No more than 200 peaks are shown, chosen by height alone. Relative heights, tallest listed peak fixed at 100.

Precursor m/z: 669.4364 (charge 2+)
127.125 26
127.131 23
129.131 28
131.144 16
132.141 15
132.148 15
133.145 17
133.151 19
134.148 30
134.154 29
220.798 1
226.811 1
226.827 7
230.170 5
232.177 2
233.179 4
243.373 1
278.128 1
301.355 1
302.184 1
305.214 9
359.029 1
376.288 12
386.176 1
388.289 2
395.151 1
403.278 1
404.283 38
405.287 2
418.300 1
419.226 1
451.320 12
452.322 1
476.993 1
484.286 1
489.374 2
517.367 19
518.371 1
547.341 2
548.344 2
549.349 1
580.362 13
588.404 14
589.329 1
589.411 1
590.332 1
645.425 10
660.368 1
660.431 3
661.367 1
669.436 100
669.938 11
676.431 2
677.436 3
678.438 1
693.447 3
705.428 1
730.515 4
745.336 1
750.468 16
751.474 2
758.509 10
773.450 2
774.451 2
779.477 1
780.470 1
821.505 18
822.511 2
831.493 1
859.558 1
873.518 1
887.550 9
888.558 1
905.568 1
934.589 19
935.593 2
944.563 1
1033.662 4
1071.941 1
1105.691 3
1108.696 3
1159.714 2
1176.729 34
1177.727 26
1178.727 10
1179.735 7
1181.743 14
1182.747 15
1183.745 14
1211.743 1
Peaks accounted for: y1 at 451.32, y2 at 580.36, y3 at 693.45, y4 at 750.47, y5 at 821.51, y6 at 934.59, b1 at 404.28, b2 at 517.37, b3 at 588.40, b4 at 645.43, b5 at 758.51, b6 at 887.55, a1 at 376.29, a2 at 489.37, a5 at 730.52, a6 at 859.56, p-H2O 2+ at 660.43, p 2+ at 669.44, tag ion at 305.21, reporter ion at 127.13, reporter ion at 127.13, reporter ion at 129.13, reporter ion at 131.14, reporter ion at 132.14, reporter ion at 132.15, reporter ion at 133.15, reporter ion at 133.15, reporter ion at 134.15, reporter ion at 134.15, b1 M+1 at 405.29, y1 M+1 at 452.32, b2 M+1 at 518.37, b3 M+1 at 589.41, p 2+ M+1 at 669.94, y4 M+1 at 751.47, y5 M+1 at 822.51, b6 M+1 at 888.56, y6 M+1 at 935.59
Suggested sequence: [TMTpro]-VIAGIEK[TMTpro]
Confidence: low
Close rivals: [TMTpro]-VLAGIEK[TMTpro] (low)
I/L variants: identical fragment masses.
Neutral mass: 1336.858 Da

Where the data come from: Material from Bdellovibrio bacteriovorus HD100 was analysed. The sample: strain: HD100 and K-12 MG1655; material: cell pellet; genotype: wild type; medium: Ca/HEPES buffer. Proteolytic enzyme: trypsin. Note that the instrument was Orbitrap Fusion Lumos.